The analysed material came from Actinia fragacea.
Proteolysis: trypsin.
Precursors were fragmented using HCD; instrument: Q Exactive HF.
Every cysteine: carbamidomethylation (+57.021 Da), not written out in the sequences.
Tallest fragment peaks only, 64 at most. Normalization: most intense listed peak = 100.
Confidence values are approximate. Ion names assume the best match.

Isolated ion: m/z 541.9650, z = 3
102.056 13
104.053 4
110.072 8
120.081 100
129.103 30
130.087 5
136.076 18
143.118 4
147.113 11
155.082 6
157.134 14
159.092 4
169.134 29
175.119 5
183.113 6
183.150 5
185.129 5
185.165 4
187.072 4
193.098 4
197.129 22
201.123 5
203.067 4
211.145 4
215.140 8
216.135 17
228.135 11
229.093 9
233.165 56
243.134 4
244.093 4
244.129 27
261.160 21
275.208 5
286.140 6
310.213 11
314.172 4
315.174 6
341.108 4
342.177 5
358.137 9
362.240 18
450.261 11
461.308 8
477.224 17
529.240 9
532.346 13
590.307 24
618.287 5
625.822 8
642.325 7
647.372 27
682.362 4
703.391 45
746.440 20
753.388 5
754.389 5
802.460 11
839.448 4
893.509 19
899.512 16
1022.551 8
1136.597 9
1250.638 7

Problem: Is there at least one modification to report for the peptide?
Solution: None.

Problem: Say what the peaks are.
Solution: 120.081 = immonium F, 233.165 = a2+, 129.103 = y1-H2O+, 647.372 = y6+, 261.160 = b2+, 746.440 = y7+, 893.509 = y8+, 362.240 = y3+, 216.135 = int SK, 532.346 = y5+, 102.056 = immonium E, 147.113 = y1+, 228.135 = int IN, 1136.597 = y10+, 229.093 = int NN, 358.137 = int NNE, 625.822 = y11++, 1022.551 = y9+, 461.308 = y4+, 1250.638 = y11+, 286.140 = int VDA, 275.208 = y2+, 130.087 = y1-NH3+, 342.177 = int INN, 682.362 = y12++, 244.093 = int NE, 187.072 = int DA

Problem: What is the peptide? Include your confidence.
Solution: LFINNEFVDAVSKK
Chance of being right: 0.99

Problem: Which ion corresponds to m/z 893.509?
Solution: mz=893.509; ion=y8+; description=the last 8 residues (FVDAVSKK), charge 1+

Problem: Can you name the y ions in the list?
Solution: y1, y2, y3, y4, y5, y6, y7, y8, y9, y10, y11 and y12.

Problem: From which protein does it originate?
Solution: Retinal dehydrogenase 1-like (LOC116289168, A0A6P8HH62, Actinia tenebrosa), residues 11 to 24.